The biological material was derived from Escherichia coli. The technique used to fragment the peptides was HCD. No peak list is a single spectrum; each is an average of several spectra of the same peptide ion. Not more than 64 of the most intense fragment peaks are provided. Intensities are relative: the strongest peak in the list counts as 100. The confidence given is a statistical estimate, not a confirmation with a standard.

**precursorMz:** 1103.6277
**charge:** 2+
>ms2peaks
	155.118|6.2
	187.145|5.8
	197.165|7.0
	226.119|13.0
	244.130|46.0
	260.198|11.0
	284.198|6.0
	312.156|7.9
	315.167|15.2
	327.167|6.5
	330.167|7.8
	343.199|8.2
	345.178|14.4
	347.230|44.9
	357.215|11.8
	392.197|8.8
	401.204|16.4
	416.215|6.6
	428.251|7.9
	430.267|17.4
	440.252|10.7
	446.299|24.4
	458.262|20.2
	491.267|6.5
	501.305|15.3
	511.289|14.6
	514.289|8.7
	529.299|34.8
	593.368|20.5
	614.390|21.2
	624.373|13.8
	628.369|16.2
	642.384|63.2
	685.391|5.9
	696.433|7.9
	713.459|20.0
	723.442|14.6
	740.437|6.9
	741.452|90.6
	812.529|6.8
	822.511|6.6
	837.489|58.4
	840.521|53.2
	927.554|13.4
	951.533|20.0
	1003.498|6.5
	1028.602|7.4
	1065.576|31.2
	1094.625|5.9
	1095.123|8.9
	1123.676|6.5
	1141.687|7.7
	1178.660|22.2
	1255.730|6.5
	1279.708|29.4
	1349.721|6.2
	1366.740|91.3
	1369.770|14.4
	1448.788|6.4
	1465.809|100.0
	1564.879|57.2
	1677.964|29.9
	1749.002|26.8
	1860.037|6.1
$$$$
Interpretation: KDTIALVVSTLNNPFFVSLK - secure
Modifications: none
Chemical formula: C103H168N24O29
Calculated mass: 2205.2409 Da
Share of listed intensity explained: 93%
Bond coverage: 17 of 19
Protein match: Ribose import binding protein RbsB (rbsB, P02925)
Protein's organism: Escherichia coli
Residues whose order the peaks leave open: K1-D2, L19-K20
Ion assignments:
mz,ion
260.198,y2+
347.230,y3+
446.299,y4+
593.368,y5+
740.437,y6+
837.489,y7+
951.533,y8+
1065.576,y9+
1178.660,y10+
1279.708,y11+
1366.740,y12+
1465.809,y13+
1564.879,y14+
1677.964,y15+
1749.002,y16+
244.130,b2+
345.178,b3+
458.262,b4+
529.299,b5+
642.384,b6+
741.452,b7+
840.521,b8+
927.554,b9+
1028.602,b10+
1141.687,b11+
1255.730,b12+
628.369,b12++
1369.770,b13+
685.391,b13++
1860.037,b17+
1349.721,y12-NH3+
226.119,b2-H2O+
327.167,b3-H2O+
440.252,b4-H2O+
511.289,b5-H2O+
624.373,b6-H2O+
723.442,b7-H2O+
822.511,b8-H2O+
1123.676,b11-H2O+
430.267,a4+
501.305,a5+
614.390,a6+
713.459,a7+
812.529,a8+
1094.625,precursor-H2O++
1095.123,precursor-NH3++
284.198,internal-ALV
312.156,internal-DTI-H2O
330.167,internal-DTI
392.197,internal-PFF
401.204,internal-DTIA
416.215,internal-STLN
491.267,internal-PFFV